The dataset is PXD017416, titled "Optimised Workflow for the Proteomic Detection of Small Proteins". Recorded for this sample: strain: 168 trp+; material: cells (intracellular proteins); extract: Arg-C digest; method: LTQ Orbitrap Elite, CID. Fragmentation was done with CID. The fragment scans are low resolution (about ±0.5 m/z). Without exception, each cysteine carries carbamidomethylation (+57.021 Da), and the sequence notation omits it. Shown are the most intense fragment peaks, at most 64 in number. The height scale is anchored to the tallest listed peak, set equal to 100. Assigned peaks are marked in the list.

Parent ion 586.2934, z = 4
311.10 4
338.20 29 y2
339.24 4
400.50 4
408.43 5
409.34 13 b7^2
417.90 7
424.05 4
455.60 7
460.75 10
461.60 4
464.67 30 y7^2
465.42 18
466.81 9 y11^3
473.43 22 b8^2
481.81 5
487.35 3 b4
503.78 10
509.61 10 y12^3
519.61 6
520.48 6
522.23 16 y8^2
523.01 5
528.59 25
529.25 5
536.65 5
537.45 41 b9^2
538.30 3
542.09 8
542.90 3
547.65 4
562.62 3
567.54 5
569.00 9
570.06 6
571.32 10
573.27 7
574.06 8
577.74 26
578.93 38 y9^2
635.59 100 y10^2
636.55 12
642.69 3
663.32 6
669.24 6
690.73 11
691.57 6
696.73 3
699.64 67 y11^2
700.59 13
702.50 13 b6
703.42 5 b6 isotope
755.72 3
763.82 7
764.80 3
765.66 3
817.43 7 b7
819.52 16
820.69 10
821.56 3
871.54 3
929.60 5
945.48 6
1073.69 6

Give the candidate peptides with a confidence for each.
VHSYTNDQQILDLPHKDYR - confident, 99%